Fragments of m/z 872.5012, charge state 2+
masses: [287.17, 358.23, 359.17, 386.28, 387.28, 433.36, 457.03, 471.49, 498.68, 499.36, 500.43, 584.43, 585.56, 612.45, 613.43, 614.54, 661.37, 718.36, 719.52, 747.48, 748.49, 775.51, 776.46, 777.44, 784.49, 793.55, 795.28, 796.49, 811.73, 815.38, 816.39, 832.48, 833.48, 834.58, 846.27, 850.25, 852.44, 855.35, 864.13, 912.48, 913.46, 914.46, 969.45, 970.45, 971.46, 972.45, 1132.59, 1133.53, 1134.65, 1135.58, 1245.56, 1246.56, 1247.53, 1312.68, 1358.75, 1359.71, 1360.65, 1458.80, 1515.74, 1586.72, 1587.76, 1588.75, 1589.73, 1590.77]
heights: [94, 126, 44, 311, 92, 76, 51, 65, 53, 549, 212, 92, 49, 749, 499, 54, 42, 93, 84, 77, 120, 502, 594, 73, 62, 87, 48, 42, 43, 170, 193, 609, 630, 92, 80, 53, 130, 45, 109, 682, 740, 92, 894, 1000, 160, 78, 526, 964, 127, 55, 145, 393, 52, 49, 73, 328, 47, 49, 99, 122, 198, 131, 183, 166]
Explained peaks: 969.45: y7, 612.45: b4, 912.48: y6, 832.48: b6, 499.36: b3, 1132.59: y8, 775.51: b5, 386.28: b2, 500.43: b3 iso1, 815.38: y5, 1245.56: y9, 358.23: a2 or y1-H2O, 287.17: b1, 718.36: y4, 584.43: a4, 387.28: b2 iso1, 747.48: a5, 433.36: y2, 1358.75: y10, 471.49: a3, 457.03: y6^2, 661.37: y3
Top candidate: [+229.1629]-GVLLYGPPGC[+125.0477]GK[+229.1629], probability 99%
Modifications: a TMT 6/10/11-plex tag on the N-terminus, N-ethylmaleimide on C10 and a TMT 6/10/11-plex tag on K12 | Calculated monoisotopic mass: 1742.9795 Da | Error: +4.8 ppm | Backbone bonds with an ion: 10 of 11 | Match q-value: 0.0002 | Protein: Outer mitochondrial transmembrane helix translocase (Atad1, Q9D5T0) | Residues: 128-139 | Measured neutral mass: 1742.988 Da | Order taken from the database: G11-K12

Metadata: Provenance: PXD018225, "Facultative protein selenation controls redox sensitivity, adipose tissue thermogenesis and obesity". The sample is from Mus musculus. Proteins were cut into peptides with trypsin. Spectra from LTQ Orbitrap Velos, fragmentation method CID. Expect fragment mass errors of up to 0.5 m/z.